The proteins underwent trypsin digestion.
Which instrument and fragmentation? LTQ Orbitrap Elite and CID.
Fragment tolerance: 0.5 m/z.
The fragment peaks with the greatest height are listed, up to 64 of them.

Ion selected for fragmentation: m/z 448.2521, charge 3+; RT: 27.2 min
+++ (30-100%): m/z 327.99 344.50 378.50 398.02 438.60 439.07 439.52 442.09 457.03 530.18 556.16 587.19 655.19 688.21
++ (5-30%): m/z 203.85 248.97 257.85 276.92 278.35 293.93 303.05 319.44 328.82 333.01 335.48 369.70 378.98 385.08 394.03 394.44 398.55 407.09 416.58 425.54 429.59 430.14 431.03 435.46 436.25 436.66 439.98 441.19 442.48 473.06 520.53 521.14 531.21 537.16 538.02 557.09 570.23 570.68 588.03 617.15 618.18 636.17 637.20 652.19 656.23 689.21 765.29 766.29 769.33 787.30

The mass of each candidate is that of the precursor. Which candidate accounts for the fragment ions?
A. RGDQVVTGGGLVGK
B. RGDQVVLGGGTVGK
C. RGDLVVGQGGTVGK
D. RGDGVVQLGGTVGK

The answer is A, RGDQVVTGGGLVGK. Ion types: b and y; matched: 22 for A, 16 for B, 6 for C and 7 for D.

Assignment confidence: secure
Ion assignments: y2 (203.85); y7^2 (293.93); y3 (303.05); b6^2 (327.99); y8^2 (344.50); b7-18^2 (369.70); b7^2 (378.50); y9^2 (394.03); b8^2 (407.09); b4-18 (439.07); precursor-18^3 (442.09); b4 (457.03); y5 (473.06); b11^2 (521.14); y6 (530.18); y6 iso1 (531.21); b5 (556.16); b5 iso1 (557.09); b12^2 (570.68); y7 (587.19); y7 iso1 (588.03); b6 (655.19); b6 iso1 (656.23); y8 (688.21); y8 iso1 (689.21); y9 (787.30)